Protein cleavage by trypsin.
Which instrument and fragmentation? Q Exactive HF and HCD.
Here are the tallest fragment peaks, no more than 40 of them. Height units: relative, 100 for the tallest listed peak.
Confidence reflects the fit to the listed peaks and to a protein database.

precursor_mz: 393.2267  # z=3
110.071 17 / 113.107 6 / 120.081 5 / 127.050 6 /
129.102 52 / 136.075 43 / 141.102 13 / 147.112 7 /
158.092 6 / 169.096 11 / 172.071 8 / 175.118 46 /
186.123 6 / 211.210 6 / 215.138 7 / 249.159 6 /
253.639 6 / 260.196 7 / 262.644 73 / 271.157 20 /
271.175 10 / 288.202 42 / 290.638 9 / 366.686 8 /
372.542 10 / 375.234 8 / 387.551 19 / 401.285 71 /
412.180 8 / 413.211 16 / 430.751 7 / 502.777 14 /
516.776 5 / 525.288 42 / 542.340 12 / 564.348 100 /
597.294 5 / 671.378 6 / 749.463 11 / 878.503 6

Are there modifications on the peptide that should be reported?
Yes, it bears carbamidomethylation on K5.

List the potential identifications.
  KGNEK[+57.0215]YIIR - 90%

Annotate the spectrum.
mz,ion
175.118,y1
288.202,y2
401.285,y3
564.348,y4
749.463,y5
375.234,y5++
878.503,y6
525.288,y8++
186.123,b2
158.092,y1-NH3
271.175,y2-NH3
430.751,y6-H2O++
516.776,y8-NH3++
169.096,b2-NH3
412.180,b4-NH3
597.294,b5-NH3
387.551,parent-NH3+++
172.071,internal GN
136.075,Imm-Y

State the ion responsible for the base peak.
m/z 564.348: y4, the last 4 residues (YIIR), charge 1+.

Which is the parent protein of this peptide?
Uncharacterized protein LOC116297774 (LOC116297774, A0A6P8I9T8, Actinia tenebrosa), residues 91 to 99.

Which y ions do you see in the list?
y1, y2, y3, y4, y5, y6 and y8.

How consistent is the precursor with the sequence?
Error -2.7 ppm vs. calculated m/z 393.2278.